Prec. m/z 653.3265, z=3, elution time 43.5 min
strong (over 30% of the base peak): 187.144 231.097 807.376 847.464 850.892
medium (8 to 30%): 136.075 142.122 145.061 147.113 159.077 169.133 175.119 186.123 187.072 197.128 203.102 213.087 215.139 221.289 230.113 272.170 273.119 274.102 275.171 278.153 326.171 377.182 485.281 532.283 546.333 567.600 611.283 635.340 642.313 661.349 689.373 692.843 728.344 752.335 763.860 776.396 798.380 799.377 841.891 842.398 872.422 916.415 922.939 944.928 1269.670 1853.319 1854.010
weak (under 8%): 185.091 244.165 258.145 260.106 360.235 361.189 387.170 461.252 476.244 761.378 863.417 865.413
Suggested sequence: ITETEDPVKFHEAWQK - 0.99
Chemical formula: C89H132N22O28; Error: -0.2 ppm; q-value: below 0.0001; Measured neutral mass: 1956.958 Da; Order not shown by the fragments: E3-E5, P7-F10, H11-E12
Peak annotations:
y1	147.113
a2	187.144
b2-H2O	197.128
b2	215.139
y2-NH3	258.145
y2	275.171
b3-H2O	326.171
y3	461.252
y4	532.283
y10^2+	635.340
y11^2+	692.843
y6	798.380
y13-NH3^2+	799.377
b14^2+	842.398
y14-H2O^2+	863.417
y14^2+	872.422
y15^2+	922.939
y10	1269.670

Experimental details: The sample comes from Homo sapiens. Sample conditions: strain: HEK293; material: cell lysate; extract: GFP-Trap affinity pull-down. Digestion of the proteins employed trypsin. Mass spectrometer Q Exactive HF-X, fragmentation HCD.